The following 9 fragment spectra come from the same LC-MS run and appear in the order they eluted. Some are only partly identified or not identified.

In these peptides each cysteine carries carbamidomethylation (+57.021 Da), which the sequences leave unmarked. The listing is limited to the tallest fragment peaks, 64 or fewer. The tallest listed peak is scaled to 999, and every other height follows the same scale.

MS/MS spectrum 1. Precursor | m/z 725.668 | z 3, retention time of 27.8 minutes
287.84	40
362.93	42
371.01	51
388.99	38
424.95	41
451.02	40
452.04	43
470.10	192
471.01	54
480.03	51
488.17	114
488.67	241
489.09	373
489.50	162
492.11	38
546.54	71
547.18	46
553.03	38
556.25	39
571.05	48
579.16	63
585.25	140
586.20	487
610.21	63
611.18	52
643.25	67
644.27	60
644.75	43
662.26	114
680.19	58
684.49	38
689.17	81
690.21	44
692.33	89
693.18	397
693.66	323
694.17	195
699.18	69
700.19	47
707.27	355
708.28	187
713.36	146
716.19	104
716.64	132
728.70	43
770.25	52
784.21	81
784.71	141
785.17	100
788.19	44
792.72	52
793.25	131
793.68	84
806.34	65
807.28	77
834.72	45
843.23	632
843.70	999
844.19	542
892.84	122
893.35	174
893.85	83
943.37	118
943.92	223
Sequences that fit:
1) TGETVTQAPTGTEDHEAICR as its M+2 isotope, probable
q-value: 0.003
Source protein: mannose-1-phosphate guanylyltransferase (HLI17_26455, A0A7Y2R9R7)
Protein positions: 135-154
Stretches of unproven order: T1-E3, Q7-A8, T10-D14, H15-R20
Matched peaks: 785.17 -> y6; 644.75 -> y11(2+); 693.18 -> y12(2+); 793.25 -> y14(2+); 843.70 -> y15(2+); 893.35 -> y16(2+); 943.92 -> y17(2+); 488.17 -> b5; 470.10 -> b5-18; 471.01 -> b5-18 M+1

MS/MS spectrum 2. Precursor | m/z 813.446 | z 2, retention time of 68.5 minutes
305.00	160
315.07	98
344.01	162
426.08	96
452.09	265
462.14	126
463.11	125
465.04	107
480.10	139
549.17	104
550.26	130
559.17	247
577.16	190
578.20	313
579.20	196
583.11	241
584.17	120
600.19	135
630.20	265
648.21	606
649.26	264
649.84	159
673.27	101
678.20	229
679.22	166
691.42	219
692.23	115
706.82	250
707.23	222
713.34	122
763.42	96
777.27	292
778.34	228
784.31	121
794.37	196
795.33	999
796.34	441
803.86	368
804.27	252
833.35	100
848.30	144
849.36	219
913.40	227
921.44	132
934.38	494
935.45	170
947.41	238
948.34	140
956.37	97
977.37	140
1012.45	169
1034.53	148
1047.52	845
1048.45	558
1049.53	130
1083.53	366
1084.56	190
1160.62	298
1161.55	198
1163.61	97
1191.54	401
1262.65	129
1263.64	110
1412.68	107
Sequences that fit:
1) VIDHLLTEIEVTDK as its M+1 isotope, confident
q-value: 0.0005
Source protein: Trigger factor (tig, A0A2Z4Y9I1)
Protein positions: 420-433
Stretches of unproven order: D3-H4, T12-K14
Matched peaks: 462.14 -> y4; 833.35 -> y7; 934.38 -> y8; 1047.52 -> y9; 1160.62 -> y10; 1412.68 -> y12; 706.82 -> y12(2+); 763.42 -> y13(2+); 578.20 -> b5; 691.42 -> b6; 921.44 -> b8; 1034.53 -> b9; 1163.61 -> b10; 1262.65 -> b11; 550.26 -> a5; 803.86 -> prec-18(2+); 692.23 -> b6 M+1; 935.45 -> y8 M+1; 1048.45 -> y9 M+1; 1161.55 -> y10 M+1; 1263.64 -> b11 M+1

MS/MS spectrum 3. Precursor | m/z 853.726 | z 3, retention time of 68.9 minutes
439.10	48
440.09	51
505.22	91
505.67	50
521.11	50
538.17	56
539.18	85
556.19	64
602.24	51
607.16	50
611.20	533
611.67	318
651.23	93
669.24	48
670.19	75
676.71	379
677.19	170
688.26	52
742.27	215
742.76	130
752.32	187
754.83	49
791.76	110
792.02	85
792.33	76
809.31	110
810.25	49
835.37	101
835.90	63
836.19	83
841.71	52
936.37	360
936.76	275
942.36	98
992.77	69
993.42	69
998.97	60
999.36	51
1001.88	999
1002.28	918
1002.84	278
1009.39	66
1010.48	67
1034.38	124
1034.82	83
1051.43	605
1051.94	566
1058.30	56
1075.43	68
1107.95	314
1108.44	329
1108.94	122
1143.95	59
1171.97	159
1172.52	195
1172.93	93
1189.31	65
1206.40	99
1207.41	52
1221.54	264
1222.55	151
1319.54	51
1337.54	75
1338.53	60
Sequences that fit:
1) TNGALVMCEVMMPDGVTPHASNAR as its M+1 isotope, confident
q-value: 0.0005
Stretches of unproven order: T1-N2, G3-A4, C8-E9, P13-D14, G15-T17, P18-R24
Matched peaks: 752.32 -> y7; 1009.39 -> y10; 505.22 -> y10(2+); 1221.54 -> y12; 611.20 -> y12(2+); 676.71 -> y13(2+); 742.27 -> y14(2+); 791.76 -> y15(2+); 936.37 -> y17(2+); 1001.88 -> y18(2+); 1051.43 -> y19(2+); 1108.44 -> y20(2+); 1172.52 -> y22(2+); 556.19 -> b6; 1075.43 -> b10; 1206.40 -> b11; 1337.54 -> b12; 835.37 -> y8-18; 539.18 -> b6-17; 1319.54 -> b12-18; 1207.41 -> b11 M+1; 1222.55 -> y12 M+1; 1338.53 -> b12 M+1

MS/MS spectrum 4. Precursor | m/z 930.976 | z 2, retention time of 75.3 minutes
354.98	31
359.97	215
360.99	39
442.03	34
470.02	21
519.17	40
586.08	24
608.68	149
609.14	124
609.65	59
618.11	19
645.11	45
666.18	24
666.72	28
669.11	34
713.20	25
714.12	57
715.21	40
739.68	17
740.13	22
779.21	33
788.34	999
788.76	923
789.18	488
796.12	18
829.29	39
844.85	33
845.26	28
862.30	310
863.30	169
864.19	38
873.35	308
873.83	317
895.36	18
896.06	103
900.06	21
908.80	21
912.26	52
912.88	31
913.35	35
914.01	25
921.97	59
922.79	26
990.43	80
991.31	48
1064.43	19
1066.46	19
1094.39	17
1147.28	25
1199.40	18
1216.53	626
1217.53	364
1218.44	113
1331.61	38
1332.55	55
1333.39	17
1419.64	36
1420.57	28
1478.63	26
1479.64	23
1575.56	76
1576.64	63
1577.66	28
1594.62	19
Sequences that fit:
1) N[+0.9840]GIPFDPEKPFVTSGVR, probable
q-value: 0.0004
Stretches of unproven order: P7-E8, P10-F11, T13-R17
Matched peaks: 519.17 -> y5; 618.11 -> y6; 862.30 -> y8; 990.43 -> y9; 1216.53 -> y11; 608.68 -> y11(2+); 1331.61 -> y12; 666.18 -> y12(2+); 1478.63 -> y13; 1575.56 -> y14; 788.34 -> y14(2+); 844.85 -> y15(2+); 873.83 -> y16(2+); 645.11 -> b6; 845.26 -> y8-17; 354.98 -> a4; 714.12 -> a7; 921.97 -> prec-18(2+); 863.30 -> y8 M+1; 991.31 -> y9 M+1; 1217.53 -> y11 M+1; 1479.64 -> y13 M+1; 1576.64 -> y14 M+1

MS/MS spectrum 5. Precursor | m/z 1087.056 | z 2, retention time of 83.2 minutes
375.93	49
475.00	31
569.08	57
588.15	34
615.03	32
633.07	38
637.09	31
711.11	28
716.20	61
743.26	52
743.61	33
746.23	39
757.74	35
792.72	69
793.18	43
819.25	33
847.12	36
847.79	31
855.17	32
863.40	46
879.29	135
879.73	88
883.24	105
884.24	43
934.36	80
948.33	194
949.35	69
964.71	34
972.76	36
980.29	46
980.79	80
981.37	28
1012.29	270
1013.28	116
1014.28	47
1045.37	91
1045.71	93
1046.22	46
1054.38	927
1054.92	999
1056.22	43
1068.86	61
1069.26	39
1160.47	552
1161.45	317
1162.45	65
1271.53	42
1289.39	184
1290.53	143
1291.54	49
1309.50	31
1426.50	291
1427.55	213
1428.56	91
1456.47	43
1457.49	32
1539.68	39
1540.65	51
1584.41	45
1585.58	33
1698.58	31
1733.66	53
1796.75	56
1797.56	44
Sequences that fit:
1) VLSDM[+15.9949]AIHEPEAFGALVSAAK as its M+1 isotope, confident
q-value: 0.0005
Stretches of unproven order: V1-L2, S3-D4, M5-A6, P10-E11, G14-A15, S18-K21
Matched peaks: 375.93 -> y4; 475.00 -> y5; 588.15 -> y6; 716.20 -> y8; 863.40 -> y9; 934.36 -> y10; 1160.47 -> y12; 1289.39 -> y13; 1426.50 -> y14; 1539.68 -> y15; 879.29 -> y17(2+); 980.79 -> y19(2+); 633.07 -> b6; 746.23 -> b7; 883.24 -> b8; 1012.29 -> b9; 1309.50 -> b12; 1456.47 -> b13; 792.72 -> b15(2+); 1796.75 -> b17; 1045.37 -> y11-18; 1271.53 -> y13-18; 615.03 -> b6-18; 855.17 -> a8; 884.24 -> b8 M+1; 1013.28 -> b9 M+1; 1161.45 -> y12 M+1; 1290.53 -> y13 M+1; 1427.55 -> y14 M+1; 1457.49 -> b13 M+1; 1797.56 -> b17 M+1

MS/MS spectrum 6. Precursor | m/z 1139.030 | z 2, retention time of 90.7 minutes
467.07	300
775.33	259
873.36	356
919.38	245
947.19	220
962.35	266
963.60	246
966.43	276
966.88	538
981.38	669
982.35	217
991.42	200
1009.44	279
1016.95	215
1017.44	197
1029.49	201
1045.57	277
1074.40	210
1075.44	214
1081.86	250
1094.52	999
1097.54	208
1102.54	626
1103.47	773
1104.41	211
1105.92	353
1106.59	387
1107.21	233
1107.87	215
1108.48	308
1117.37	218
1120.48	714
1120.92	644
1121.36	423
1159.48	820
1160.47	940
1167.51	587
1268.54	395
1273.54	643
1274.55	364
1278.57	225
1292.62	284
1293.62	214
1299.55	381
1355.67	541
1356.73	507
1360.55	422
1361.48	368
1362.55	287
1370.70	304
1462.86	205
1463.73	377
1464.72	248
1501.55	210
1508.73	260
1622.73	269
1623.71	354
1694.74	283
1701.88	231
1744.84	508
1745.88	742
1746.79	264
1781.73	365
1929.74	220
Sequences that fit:
1) FAYLSADFSN[+0.9840]PTGETVDLDGR as its M+1 isotope, probable
Stretches of unproven order: F1-A2, Y3-L4, F8-S9, P11-E14, T15-V16, D17-L18, D19-R21
Matched peaks: 775.33 -> y7; 1159.48 -> y11; 1274.55 -> y12; 1508.73 -> y14; 1623.71 -> y15; 1694.74 -> y16; 1781.73 -> y17; 1029.49 -> y19(2+); 1117.37 -> b10; 1501.55 -> b14; 1701.88 -> b16; 1929.74 -> b18; 1045.57 -> y10-17; 467.07 -> a4

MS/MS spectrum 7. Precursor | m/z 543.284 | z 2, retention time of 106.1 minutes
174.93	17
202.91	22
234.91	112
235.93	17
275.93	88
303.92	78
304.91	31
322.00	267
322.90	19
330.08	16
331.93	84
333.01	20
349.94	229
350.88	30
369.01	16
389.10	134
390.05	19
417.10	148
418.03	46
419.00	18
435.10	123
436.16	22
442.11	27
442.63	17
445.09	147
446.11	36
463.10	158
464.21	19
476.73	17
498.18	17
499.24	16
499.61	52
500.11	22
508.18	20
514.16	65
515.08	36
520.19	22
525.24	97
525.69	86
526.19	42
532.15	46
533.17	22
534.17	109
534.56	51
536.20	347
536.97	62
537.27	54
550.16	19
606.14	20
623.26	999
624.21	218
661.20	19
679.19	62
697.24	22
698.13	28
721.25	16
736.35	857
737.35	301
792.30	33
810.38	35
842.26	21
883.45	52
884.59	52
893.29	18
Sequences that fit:
1) SN[+0.9840]FLSFLTR, probable
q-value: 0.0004
Stretches of unproven order: S1-N2, T8-R9
Matched peaks: 275.93 -> y2; 389.10 -> y3; 536.20 -> y4; 623.26 -> y5; 736.35 -> y6; 442.11 -> y7(2+); 202.91 -> b2; 349.94 -> b3; 463.10 -> b4; 550.16 -> b5; 697.24 -> b6; 810.38 -> b7; 606.14 -> y5-17; 331.93 -> b3-18; 445.09 -> b4-18; 532.15 -> b5-18; 679.19 -> b6-18; 792.30 -> b7-18; 322.00 -> a3; 435.10 -> a4; 534.17 -> prec-18(2+); 350.88 -> b3 M+1; 390.05 -> y3 M+1; 464.21 -> b4 M+1; 624.21 -> y5 M+1; 737.35 -> y6 M+1

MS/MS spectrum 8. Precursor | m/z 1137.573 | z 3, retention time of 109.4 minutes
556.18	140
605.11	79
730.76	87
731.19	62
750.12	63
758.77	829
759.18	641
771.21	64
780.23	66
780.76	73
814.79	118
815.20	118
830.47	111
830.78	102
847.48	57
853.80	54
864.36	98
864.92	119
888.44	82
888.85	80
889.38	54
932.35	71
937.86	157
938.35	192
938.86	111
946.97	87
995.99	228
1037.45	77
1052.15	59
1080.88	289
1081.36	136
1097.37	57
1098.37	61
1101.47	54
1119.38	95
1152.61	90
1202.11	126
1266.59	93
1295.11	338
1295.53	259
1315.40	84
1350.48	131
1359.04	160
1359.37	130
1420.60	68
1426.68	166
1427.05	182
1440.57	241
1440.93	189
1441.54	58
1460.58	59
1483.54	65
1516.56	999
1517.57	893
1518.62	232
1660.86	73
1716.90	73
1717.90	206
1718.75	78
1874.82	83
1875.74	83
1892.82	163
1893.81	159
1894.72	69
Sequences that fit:
1) NSDPSLPASHLVEIVFSVPPNFEGGSIESVQR as its M+2 isotope, possible
2) NSDPSLPASHLVEIVFSVPPN[+0.9840]FEGGSIESVQR as its M+1 isotope, unlikely
Source protein: Uncharacterized protein (HLI17_20510, A0A7Y2R781)
Protein positions: 711-742
Matched peaks for the first candidate: 932.35 -> y9; 605.11 -> y11(2+); 1516.56 -> y14; 758.77 -> y14(2+); 1202.11 -> y22(2+); 847.48 -> y23(3+); 1119.38 -> b11; 730.76 -> b14(2+); 780.76 -> b15(2+); 853.80 -> b16(2+); 1892.82 -> b18; 946.97 -> b18(2+); 995.99 -> b19(2+); 888.44 -> b17-18(2+); 1517.57 -> y14 M+1; 1893.81 -> b18 M+1

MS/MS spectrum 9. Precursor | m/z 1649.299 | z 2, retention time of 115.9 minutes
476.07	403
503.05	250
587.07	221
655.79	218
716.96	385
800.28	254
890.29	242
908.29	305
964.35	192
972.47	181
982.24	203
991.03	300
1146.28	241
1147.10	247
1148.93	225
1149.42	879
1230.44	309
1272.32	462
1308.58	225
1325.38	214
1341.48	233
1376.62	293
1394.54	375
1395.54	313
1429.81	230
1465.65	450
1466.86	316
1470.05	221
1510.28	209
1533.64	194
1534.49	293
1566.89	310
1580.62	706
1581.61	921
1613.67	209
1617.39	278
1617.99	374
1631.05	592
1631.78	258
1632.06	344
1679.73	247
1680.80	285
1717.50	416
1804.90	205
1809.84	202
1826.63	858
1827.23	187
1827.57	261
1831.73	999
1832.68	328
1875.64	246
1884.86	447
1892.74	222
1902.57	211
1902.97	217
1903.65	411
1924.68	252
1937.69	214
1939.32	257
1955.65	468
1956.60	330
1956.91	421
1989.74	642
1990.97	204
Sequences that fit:
1) YVIGTDSTYPPFEFVDASGTIQGFDIDITK as its M+1 isotope, probable
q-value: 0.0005
Stretches of unproven order: Y1-T8, P10-F12, G19-T20, I21-Q22, G23-I26, D27-K30
Matched peaks: 476.07 -> y4; 908.29 -> y8; 1149.42 -> y10; 1394.54 -> y13; 1465.65 -> y14; 1580.62 -> y15; 1679.73 -> y16; 1826.63 -> y17; 1955.65 -> y18; 1148.93 -> y21(2+); 1230.44 -> y22(2+); 1341.48 -> b12; 1831.73 -> b16; 1989.74 -> b18; 890.29 -> y8-18; 1376.62 -> y13-18; 982.24 -> b9-18; 1395.54 -> y13 M+1; 1680.80 -> y16 M+1; 1832.68 -> b16 M+1; 1956.60 -> y18 M+1

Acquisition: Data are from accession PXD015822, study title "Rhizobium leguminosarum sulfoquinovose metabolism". Organism(s): Rhizobium cf. leguminosarum. The sample was digested using trypsin. Instrument and fragmentation method: LTQ Orbitrap Elite, CID. MS2 resolution: low (0.5 m/z tolerance).